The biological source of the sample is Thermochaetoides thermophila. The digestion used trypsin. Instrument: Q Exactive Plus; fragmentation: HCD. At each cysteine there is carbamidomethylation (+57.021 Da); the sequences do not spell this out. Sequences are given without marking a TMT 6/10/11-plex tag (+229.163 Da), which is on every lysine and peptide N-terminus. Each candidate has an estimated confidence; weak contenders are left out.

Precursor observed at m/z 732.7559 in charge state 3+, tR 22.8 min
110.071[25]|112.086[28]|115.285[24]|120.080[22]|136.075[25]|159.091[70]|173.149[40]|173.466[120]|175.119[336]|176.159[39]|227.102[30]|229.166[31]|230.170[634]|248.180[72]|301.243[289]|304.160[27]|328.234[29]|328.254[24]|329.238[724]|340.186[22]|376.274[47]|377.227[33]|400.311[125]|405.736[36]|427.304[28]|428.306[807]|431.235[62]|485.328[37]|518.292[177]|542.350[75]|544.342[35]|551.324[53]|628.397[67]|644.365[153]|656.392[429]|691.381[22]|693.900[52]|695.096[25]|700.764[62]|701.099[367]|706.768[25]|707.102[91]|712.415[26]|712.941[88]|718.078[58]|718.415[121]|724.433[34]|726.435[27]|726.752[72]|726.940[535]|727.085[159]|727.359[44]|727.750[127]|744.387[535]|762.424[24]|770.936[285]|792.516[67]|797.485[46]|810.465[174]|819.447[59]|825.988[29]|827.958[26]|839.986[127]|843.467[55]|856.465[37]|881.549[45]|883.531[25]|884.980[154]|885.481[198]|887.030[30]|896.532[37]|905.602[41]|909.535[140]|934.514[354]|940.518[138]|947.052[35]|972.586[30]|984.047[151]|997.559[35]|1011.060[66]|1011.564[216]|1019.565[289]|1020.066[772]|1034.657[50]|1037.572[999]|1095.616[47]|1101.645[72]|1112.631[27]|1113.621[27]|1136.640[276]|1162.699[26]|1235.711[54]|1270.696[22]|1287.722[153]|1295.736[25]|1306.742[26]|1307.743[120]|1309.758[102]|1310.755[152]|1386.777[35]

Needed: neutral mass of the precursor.
By the relation M = (m/z − 1.00728) × 3, M is 2195.246 Da.

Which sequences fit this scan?
VVGGNPGVWKPELTER
How sure: 99%

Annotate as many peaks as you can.
175.119: y1 +R
304.160: y2 +E
518.292: y4 +LT
744.387: y6 +PE
1101.645: y7 +K
551.324: y7++
1287.722: y8 +W
644.365: y8++
693.900: y9++ +V
770.936: y11++ +PG
827.958: y12++ +N
856.465: y13++ +G
884.980: y14++ +G
934.514: y15++ +V
329.238: b1 +V
428.306: b2 +V
485.328: b3 +G
542.350: b4 +G
656.392: b5 +N
810.465: b7 +PG
909.535: b8 +V
1095.616: b9 +W
726.940: b10++ +K
839.986: b12++ +PE
896.532: b13++ +L
947.052: b14++ +T
1011.564: b15++ +E
727.359: y6-NH3
1270.696: y8-NH3
762.424: y11-NH3++
819.447: y12-NH3++
301.243: a1
400.311: a2
628.397: a5
726.752: precursor-H2O+++
727.085: precursor-NH3+++
227.102: int(PE)
340.186: int(PEL)
544.342: int(WK)
797.485: int(PGVWK)
112.086: immonium R-NH3
159.091: immonium W
230.170: tag ion
885.481: y14++ 13C

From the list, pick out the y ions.
y1, y2, y4, y6, y7, y8, y9, y11, y12, y13, y14 and y15.

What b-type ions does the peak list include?
b1, b2, b3, b4, b5, b7, b8, b9, b10, b12, b13, b14 and b15.

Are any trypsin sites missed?
Missed sites: 0.